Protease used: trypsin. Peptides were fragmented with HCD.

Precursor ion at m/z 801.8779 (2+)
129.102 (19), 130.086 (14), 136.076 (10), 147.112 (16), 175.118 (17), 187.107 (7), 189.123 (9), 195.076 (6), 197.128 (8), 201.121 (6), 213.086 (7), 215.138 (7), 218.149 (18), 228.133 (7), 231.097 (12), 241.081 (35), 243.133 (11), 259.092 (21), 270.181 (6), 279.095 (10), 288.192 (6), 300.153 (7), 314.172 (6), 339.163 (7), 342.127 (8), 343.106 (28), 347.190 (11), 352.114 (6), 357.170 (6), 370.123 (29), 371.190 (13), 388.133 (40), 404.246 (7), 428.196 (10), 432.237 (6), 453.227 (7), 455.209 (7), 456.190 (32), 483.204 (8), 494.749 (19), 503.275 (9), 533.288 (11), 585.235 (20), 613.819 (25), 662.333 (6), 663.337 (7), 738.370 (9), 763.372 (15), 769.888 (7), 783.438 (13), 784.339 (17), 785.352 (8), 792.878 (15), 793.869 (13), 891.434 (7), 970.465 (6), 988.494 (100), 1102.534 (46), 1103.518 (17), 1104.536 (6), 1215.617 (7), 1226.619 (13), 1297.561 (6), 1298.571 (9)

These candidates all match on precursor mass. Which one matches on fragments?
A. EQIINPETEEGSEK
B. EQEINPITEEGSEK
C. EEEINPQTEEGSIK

Option C: EEEINPQTEEGSIK. b and y ions matched in the spectrum: 2 for A, 2 for B and 11 for C.

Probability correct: 99%
Labelled peaks: 129.102 y1-H2O; 130.086 y1-NH3; 147.112 y1; 201.121 internal SI; 215.138 internal EI-CO; 228.133 internal IN; 231.097 a2; 241.081 b2-H2O; 243.133 internal EI; 259.092 b2; 370.123 b3-H2O; 388.133 b3; 404.246 y4; 483.204 b4-H2O; 494.749 y9^2+; 533.288 y5; 662.333 y6; 891.434 y8; 988.494 y9; 1102.534 y10; 1215.617 y11